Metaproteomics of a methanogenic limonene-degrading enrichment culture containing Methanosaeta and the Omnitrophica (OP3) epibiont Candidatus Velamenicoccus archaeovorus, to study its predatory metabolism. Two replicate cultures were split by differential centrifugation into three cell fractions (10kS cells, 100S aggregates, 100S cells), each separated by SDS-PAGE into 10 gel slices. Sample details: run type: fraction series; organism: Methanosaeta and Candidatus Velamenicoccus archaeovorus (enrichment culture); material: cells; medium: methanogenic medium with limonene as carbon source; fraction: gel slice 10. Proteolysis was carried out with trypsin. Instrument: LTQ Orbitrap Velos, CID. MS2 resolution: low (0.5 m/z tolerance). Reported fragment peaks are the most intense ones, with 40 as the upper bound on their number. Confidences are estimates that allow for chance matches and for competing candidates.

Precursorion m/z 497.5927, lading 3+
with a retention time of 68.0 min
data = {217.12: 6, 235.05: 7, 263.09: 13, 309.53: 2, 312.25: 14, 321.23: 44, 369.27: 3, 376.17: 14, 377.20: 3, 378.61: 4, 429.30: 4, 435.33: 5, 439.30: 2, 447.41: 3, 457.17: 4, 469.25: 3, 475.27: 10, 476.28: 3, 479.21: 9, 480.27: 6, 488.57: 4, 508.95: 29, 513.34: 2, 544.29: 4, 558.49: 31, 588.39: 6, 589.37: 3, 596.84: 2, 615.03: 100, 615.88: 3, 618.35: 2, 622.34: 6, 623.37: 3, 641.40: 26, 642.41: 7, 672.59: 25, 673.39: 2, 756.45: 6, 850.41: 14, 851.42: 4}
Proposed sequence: FDLVFLDPPYHK, confident
Formula: C74H103N15O18; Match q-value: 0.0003; Observed mass: 1489.756 Da; Order not fixed by the main ion series: P9-K12
Peak labels: 235.05 -> a2, 263.09 -> b2, 321.23 -> y5(2+), 376.17 -> b3, 377.20 -> b3+i, 378.61 -> y6(2+), 429.30 -> y3-H2O, 435.33 -> y7(2+), 457.17 -> b4-H2O, 475.27 -> b4, 476.28 -> b4+i, 508.95 -> y8(2+), 544.29 -> y4, 558.49 -> y9(2+), 615.03 -> y10(2+), 622.34 -> b5, 641.40 -> y5, 642.41 -> y5+i, 672.59 -> y11(2+), 756.45 -> y6, 850.41 -> b7